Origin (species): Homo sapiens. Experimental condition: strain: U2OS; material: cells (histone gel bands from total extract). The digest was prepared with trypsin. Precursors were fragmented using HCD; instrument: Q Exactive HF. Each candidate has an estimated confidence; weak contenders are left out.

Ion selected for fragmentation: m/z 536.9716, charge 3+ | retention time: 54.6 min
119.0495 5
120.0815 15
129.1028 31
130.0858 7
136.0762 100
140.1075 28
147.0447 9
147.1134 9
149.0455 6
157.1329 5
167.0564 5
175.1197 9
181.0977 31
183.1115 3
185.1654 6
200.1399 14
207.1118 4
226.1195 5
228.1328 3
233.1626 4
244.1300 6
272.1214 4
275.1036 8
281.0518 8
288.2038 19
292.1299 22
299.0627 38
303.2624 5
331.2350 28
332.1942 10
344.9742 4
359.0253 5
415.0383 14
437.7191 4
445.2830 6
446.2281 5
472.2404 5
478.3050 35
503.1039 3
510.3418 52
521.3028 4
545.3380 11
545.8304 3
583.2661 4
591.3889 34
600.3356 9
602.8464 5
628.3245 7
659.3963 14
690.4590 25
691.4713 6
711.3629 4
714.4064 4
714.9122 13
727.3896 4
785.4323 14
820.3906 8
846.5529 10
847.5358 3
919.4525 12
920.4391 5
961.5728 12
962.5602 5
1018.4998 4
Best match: YQLDKDGVVLFK(+56.03)K
Confidence: 0.90
Lower-ranked matches: n/a
Modified residues: propionylation on K12; Chemical formula: C76H121N17O21; Calculated mass: 1607.8923 Da; Mass error: +0.4 ppm; Backbone bonds with an ion: 11 of 12; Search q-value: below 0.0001; Protein match: Protein disulfide-isomerase (P4HB, P07237); Location: 196-208; Taxon: Homo sapiens; Measured neutral mass: 1607.893 Da; Order taken from the database: Y1-Q2
Fragment matches: 147.1134: y1, 331.2350: y2, 478.3050: y3, 591.3889: y4, 690.4590: y5, 846.5529: y7, 961.5728: y8, 545.3380: y9²⁺, 602.8464: y10²⁺, 659.3963: y11²⁺, 292.1299: b2, 820.3906: b7, 919.4525: b8, 129.1028: y1-H2O, 130.0858: y1-NH3, 714.9122: y12-NH3²⁺, 275.1036: b2-NH3, 244.1300: int. DK, 445.2830: int. LFK(+56.03), 472.2404: int. LDKD, 120.0815: immonium F, 136.0762: immonium Y